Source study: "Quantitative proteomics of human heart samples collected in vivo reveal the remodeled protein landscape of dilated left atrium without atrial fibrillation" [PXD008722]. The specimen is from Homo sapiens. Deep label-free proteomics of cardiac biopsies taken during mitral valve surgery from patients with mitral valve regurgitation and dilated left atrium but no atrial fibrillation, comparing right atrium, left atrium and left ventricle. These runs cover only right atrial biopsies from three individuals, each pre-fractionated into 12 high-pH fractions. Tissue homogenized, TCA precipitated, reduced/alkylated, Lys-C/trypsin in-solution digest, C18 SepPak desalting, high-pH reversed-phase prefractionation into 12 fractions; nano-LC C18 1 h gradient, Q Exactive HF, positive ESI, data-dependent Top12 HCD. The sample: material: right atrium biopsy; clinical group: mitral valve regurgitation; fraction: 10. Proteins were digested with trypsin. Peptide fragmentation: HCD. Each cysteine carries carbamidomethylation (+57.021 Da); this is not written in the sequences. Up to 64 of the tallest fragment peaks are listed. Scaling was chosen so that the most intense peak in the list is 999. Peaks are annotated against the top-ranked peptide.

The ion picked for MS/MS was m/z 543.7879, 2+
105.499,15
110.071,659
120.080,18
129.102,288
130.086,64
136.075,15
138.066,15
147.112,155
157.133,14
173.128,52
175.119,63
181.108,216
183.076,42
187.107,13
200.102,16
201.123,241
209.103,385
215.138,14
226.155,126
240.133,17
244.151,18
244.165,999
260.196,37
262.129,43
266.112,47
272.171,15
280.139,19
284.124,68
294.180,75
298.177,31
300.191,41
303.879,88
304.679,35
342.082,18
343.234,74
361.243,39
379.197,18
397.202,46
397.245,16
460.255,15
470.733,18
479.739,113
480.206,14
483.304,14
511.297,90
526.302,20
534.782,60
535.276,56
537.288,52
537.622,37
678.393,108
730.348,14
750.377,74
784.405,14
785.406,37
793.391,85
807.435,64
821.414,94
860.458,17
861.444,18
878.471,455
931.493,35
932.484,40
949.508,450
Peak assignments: 110.071 = imm. H | 120.080 = imm. F | 129.102 = y(1)-H2O+ | 130.086 = y(1)-NH3+ | 147.112 = y(1)+ | 181.108 = a(2)+ | 209.103 = b(2)+ | 262.129 = b(3)-H2O+ | 280.139 = b(3)+ | 294.180 = y(2)+ | 397.202 = b(7)++ | 470.733 = b(8)++ | 534.782 = p-H2O++ | 535.276 = p-NH3++ | 678.393 = y(5)+ | 793.391 = b(7)+ | 807.435 = y(6)+ | 860.458 = y(7)-H2O+ | 861.444 = y(7)-NH3+ | 878.471 = y(7)+ | 931.493 = y(8)-H2O+ | 932.484 = y(8)-NH3+ | 949.508 = y(8)+
First choice: HAAELRDFK
Confidence: 99%
Modifications: none
Formula: C48H75N15O14
Calculated mass: 1085.5618 Da
Precursor mass error: -0.5 ppm
Intensity explained: 55%
Protein: Olfactomedin-like protein 3 (OLFML3, Q9NRN5)
Organism: Homo sapiens
Measured neutral mass: 1085.561 Da
Order taken from the database: L5-D7